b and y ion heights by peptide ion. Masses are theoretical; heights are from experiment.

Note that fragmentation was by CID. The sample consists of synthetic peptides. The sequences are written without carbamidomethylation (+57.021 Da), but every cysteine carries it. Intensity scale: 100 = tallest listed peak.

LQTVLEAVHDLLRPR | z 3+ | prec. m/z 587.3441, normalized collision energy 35
- 175.119 ... 1 <y1>
- 242.150 ... 7 <b2>
- 271.182 ... 1 <y4++>
- 272.172 ... 1 <y2>
- 327.724 ... 1 <y5++>
- 343.198 ... 2 <b3>
- 385.238 ... 1 <y6++>
- 428.273 ... 1 <y3>
- 442.266 ... 1 <b4>
- 496.282 ... 1 <b9++>
- 503.301 ... 1 <y8++>
- 538.820 ... 4 <y9++>
- 541.357 ... 1 <y4>
- 555.350 ... 1 <b5>
- 603.341 ... 6 <y10++>
- 610.338 ... 1 <b11++>
- 654.441 ... 1 <y5>
- 659.883 ... 17 <y11++>
- 666.880 ... 1 <b12++>
- 684.393 ... 1 <b6>
- 709.417 ... 21 <y12++>
- 744.930 ... 1 <b13++>
- 755.430 ... 1 <b7>
- 759.941 ... 100 <y13++>
- 769.468 ... 1 <y6>
- 793.457 ... 1 <b14++>
- 823.970 ... 5 <y14++>
- 854.498 ... 1 <b8>
- 906.527 ... 1 <y7>
- 991.557 ... 1 <b9>
- 1005.595 ... 1 <y8>
- 1076.632 ... 1 <y9>
- 1106.584 ... 1 <b10>

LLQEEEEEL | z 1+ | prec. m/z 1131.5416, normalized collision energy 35
- 355.234 ... 1 <b3>
- 390.187 ... 1 <y3>
- 484.277 ... 4 <b4>
- 519.230 ... 1 <y4>
- 613.319 ... 11 <b5>
- 648.272 ... 2 <y5>
- 742.362 ... 18 <b6>
- 777.315 ... 3 <y6>
- 871.404 ... 40 <b7>
- 905.373 ... 8 <y7>
- 1000.447 ... 100 <b8>
- 1018.458 ... 1 <y8>

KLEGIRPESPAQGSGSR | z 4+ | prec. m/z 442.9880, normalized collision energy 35
- 160.090 ... 1 <y3++>
- 175.119 ... 1 <y1>
- 186.118 ... 1 <b3++>
- 203.606 ... 2 <y4++>
- 232.117 ... 3 <y5++>
- 233.150 ... 1 <b6+++>
- 242.186 ... 1 <b2>
- 262.151 ... 1 <y2>
- 265.501 ... 1 <b7+++>
- 271.171 ... 1 <b5++>
- 296.146 ... 9 <y6++>
- 308.515 ... 1 <b8+++>
- 319.172 ... 10 <y3>
- 331.664 ... 1 <y7++>
- 337.526 ... 1 <b9+++>
- 349.221 ... 1 <b6++>
- 369.877 ... 16 <b10+++>
- 371.229 ... 1 <b3>
- 380.191 ... 1 <y8++>
- 393.556 ... 23 <b11+++>
- 406.204 ... 6 <y4>
- 410.206 ... 1 <y12+++>
- 423.707 ... 1 <y9++>
- 428.250 ... 2 <b4>
- 436.242 ... 1 <b12+++>
- 455.249 ... 13 <b13+++>
- 462.269 ... 1 <b8++>
- 463.226 ... 34 <y5>
- 466.908 ... 1 <y14+++>
- 484.260 ... 12 <b14+++>
- 488.228 ... 1 <y10++>
- 505.785 ... 29 <b9++>
- 509.922 ... 1 <y15+++>
- 532.278 ... 1 <b16+++>
- 541.334 ... 1 <b5>
- 547.617 ... 1 <y16+++>
- 554.311 ... 2 <b10++>
- 589.830 ... 100 <b11++>
- 591.284 ... 8 <y6>
- 614.805 ... 1 <y12++>
- 653.859 ... 9 <b12++>
- 662.322 ... 1 <y7>
- 671.347 ... 1 <y13++>
- 682.370 ... 4 <b13++>
- 697.436 ... 1 <b6>
- 699.858 ... 1 <y14++>
- 725.886 ... 1 <b14++>
- 754.397 ... 1 <b15++>
- 759.374 ... 1 <y8>
- 764.379 ... 1 <y15++>
- 1010.563 ... 1 <b9>
- 1178.653 ... 1 <b11>

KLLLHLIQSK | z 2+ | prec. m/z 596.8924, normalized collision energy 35
- 234.145 ... 13 <y2>
- 242.186 ... 7 <b2>
- 303.210 ... 1 <b5++>
- 355.270 ... 12 <b3>
- 362.203 ... 13 <y3>
- 363.219 ... 13 <y6++>
- 416.294 ... 1 <b7++>
- 419.761 ... 7 <y7++>
- 468.354 ... 30 <b4>
- 475.287 ... 28 <y4>
- 476.303 ... 27 <y8++>
- 480.324 ... 5 <b8++>
- 523.840 ... 7 <b9++>
- 532.845 ... 69 <y9++>
- 588.372 ... 100 <y5>
- 605.413 ... 17 <b5>
- 718.497 ... 22 <b6>
- 725.430 ... 73 <y6>
- 831.581 ... 32 <b7>
- 838.515 ... 41 <y7>
- 951.599 ... 53 <y8>
- 959.640 ... 23 <b8>
- 1046.672 ... 15 <b9>
- 1064.683 ... 28 <y9>

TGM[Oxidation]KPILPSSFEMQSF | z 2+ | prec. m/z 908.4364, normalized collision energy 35
- 306.112 ... 1 <b3>
- 381.177 ... 2 <y3>
- 434.207 ... 3 <b4>
- 471.260 ... 1 <b9++>
- 512.217 ... 4 <y4>
- 531.260 ... 1 <b5>
- 588.310 ... 1 <b11++>
- 641.260 ... 4 <y5>
- 644.344 ... 15 <b6>
- 652.831 ... 3 <b12++>
- 718.352 ... 9 <b13++>
- 757.428 ... 100 <b7>
- 782.381 ... 22 <b14++>
- 788.328 ... 7 <y6>
- 825.897 ... 32 <b15++>
- 829.402 ... 7 <y14++>
- 854.480 ... 7 <b8>
- 857.913 ... 4 <y15++>
- 875.360 ... 14 <y7>
- 941.512 ... 5 <b9>
- 1028.544 ... 5 <b10>
- 1059.445 ... 81 <y9>
- 1172.529 ... 17 <y10>
- 1175.613 ... 6 <b11>
- 1285.613 ... 1 <y11>
- 1304.656 ... 11 <b12>
- 1382.666 ... 5 <y12>
- 1435.696 ... 13 <b13>
- 1510.761 ... 2 <y13>
- 1563.755 ... 2 <b14>

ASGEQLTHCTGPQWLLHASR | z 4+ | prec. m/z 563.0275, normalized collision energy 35
- 159.076 ... 1 <b2>
- 167.098 ... 1 <y3++>
- 175.119 ... 1 <y1>
- 195.115 ... 1 <y5+++>
- 216.098 ... 1 <b3>
- 235.627 ... 1 <y4++>
- 262.151 ... 3 <y2>
- 292.169 ... 1 <y5++>
- 333.188 ... 4 <y3>
- 345.140 ... 8 <b4>
- 348.711 ... 2 <y6++>
- 369.873 ... 3 <y9+++>
- 388.881 ... 5 <y10+++>
- 412.698 ... 3 <b8++>
- 422.563 ... 1 <y11+++>
- 441.751 ... 4 <y7++>
- 470.247 ... 11 <y4>
- 473.199 ... 14 <b5>
- 475.907 ... 4 <y12+++>
- 492.714 ... 4 <b9++>
- 505.780 ... 5 <y8++>
- 521.593 ... 30 <y13+++>
- 543.238 ... 19 <b10++>
- 554.307 ... 100 <y9++>
- 555.276 ... 62 <y14+++>
- 571.748 ... 3 <b11++>
- 582.817 ... 11 <y10++>
- 583.331 ... 19 <y5>
- 586.283 ... 4 <b6>
- 592.970 ... 37 <y15+++>
- 620.275 ... 2 <b12++>
- 633.341 ... 8 <y11++>
- 635.656 ... 63 <y16+++>
- 663.320 ... 1 <b18+++>
- 678.671 ... 7 <y17+++>
- 684.304 ... 5 <b13++>
- 687.331 ... 4 <b7>
- 692.330 ... 18 <b19+++>
- 696.415 ... 7 <y6>
- 713.356 ... 13 <y12++>
- 726.688 ... 74 <y19+++>
- 777.344 ... 3 <b14++>
- 824.390 ... 2 <b8>
- 833.886 ... 1 <b15++>
- 882.494 ... 2 <y7>
- 888.952 ... 1 <y15++>
- 890.428 ... 1 <b16++>
- 984.420 ... 1 <b9>
- 994.476 ... 1 <b18++>
- 1010.553 ... 1 <y8>
- 1037.992 ... 1 <b19++>
- 1085.468 ... 1 <b10>
- 1142.490 ... 1 <b11>
- 1164.627 ... 1 <y10>

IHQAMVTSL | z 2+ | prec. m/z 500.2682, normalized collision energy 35
- 219.134 ... 37 <y2>
- 251.150 ... 4 <b2>
- 291.147 ... 1 <b5++>
- 320.182 ... 52 <y3>
- 340.681 ... 2 <b6++>
- 379.209 ... 4 <b3>
- 391.205 ... 5 <b7++>
- 419.250 ... 20 <y4>
- 434.721 ... 50 <b8++>
- 443.726 ... 13 <y8++>
- 450.246 ... 9 <b4>
- 550.291 ... 4 <y5>
- 581.286 ... 31 <b5>
- 621.328 ... 1 <y6>
- 680.355 ... 100 <b6>
- 749.386 ... 3 <y7>
- 781.403 ... 52 <b7>
- 868.435 ... 19 <b8>
- 886.445 ... 2 <y8>

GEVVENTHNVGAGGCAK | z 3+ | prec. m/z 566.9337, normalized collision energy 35
- 187.071 ... 11 <b2>
- 189.594 ... 1 <y3++>
- 218.105 ... 1 <y4++>
- 218.150 ... 1 <y2>
- 246.615 ... 1 <y5++>
- 286.140 ... 21 <b3>
- 360.179 ... 2 <y8++>
- 378.181 ... 1 <y3>
- 385.208 ... 12 <b4>
- 417.200 ... 3 <y9++>
- 433.704 ... 1 <b8++>
- 435.202 ... 9 <y4>
- 485.730 ... 3 <y10++>
- 492.223 ... 40 <y5>
- 514.251 ... 6 <b5>
- 536.254 ... 6 <y11++>
- 540.259 ... 36 <b10++>
- 563.261 ... 1 <y6>
- 568.770 ... 1 <b11++>
- 593.275 ... 11 <y12++>
- 604.289 ... 21 <b12++>
- 620.282 ... 81 <y7>
- 628.294 ... 2 <b6>
- 632.799 ... 7 <b13++>
- 657.796 ... 83 <y13++>
- 661.310 ... 1 <b14++>
- 707.331 ... 74 <y14++>
- 719.350 ... 2 <y8>
- 729.341 ... 2 <b7>
- 741.326 ... 1 <b15++>
- 756.865 ... 100 <y15++>
- 776.844 ... 1 <b16++>
- 821.386 ... 1 <y16++>
- 833.393 ... 1 <y9>
- 866.400 ... 1 <b8>
- 970.452 ... 1 <y10>
- 980.443 ... 5 <b9>
- 1071.500 ... 1 <y11>
- 1079.512 ... 2 <b10>
- 1136.533 ... 1 <b11>
- 1207.570 ... 1 <b12>

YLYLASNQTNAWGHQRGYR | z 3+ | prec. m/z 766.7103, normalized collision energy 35
- 276.156 ... 4 <y4++>
- 277.155 ... 16 <b2>
- 338.182 ... 2 <y2>
- 340.185 ... 3 <y5++>
- 395.204 ... 7 <y3>
- 437.226 ... 4 <y7++>
- 440.218 ... 22 <b3>
- 530.265 ... 10 <y8++>
- 551.305 ... 5 <y4>
- 553.302 ... 10 <b4>
- 624.339 ... 18 <b5>
- 679.363 ... 12 <y5>
- 711.371 ... 14 <b6>
- 737.358 ... 29 <y12++>
- 794.380 ... 15 <y13++>
- 810.384 ... 7 <b14++>
- 816.422 ... 9 <y6>
- 825.414 ... 4 <b7>
- 837.896 ... 100 <y14++>
- 874.413 ... 30 <b15++>
- 929.956 ... 79 <y16++>
- 953.473 ... 4 <b8>
- 980.974 ... 7 <b17++>
- 1054.520 ... 1 <b9>
- 1059.523 ... 1 <y8>
- 1062.506 ... 9 <b18++>
- 1068.030 ... 6 <y18++>
- 1130.560 ... 2 <y9>
- 1168.563 ... 3 <b10>
- 1239.600 ... 2 <b11>
- 1244.603 ... 1 <y10>
- 1345.651 ... 1 <y11>
- 1425.680 ... 1 <b12>
- 1619.760 ... 1 <b14>
- 1674.784 ... 1 <y14>